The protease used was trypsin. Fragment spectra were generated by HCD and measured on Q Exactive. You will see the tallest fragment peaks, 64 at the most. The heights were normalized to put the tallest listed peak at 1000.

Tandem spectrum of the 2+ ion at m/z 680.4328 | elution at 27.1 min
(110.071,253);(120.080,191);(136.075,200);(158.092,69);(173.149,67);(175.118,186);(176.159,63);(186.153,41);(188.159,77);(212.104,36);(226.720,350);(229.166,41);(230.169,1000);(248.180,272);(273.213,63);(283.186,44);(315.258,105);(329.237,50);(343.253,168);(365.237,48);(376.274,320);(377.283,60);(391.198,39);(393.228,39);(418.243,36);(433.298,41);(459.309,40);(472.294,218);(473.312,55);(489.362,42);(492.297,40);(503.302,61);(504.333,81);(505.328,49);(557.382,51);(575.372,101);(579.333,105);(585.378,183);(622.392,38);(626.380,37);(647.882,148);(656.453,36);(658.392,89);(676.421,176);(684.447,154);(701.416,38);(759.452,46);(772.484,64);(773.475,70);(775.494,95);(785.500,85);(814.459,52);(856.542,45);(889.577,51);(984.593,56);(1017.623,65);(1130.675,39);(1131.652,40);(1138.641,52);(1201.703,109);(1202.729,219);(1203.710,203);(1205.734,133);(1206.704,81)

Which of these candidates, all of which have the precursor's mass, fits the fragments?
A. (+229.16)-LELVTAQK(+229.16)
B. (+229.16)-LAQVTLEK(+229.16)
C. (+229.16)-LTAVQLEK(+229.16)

(+229.16)-LELVTAQK(+229.16), option A.

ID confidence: firm, 99%
Peak labels: intact tag at 230.169, a1 at 315.258, b1 at 343.253, y1 at 376.274, y1 13C at 377.283, b2 at 472.294, y2 at 504.333, y2 13C at 505.328, a3 at 557.382, y3 at 575.372, b3 at 585.378, a4 at 656.453, y4 at 676.421, b4 at 684.447, y5 at 775.494, b5 at 785.500, b6 at 856.542, b7 at 984.593, y7 at 1017.623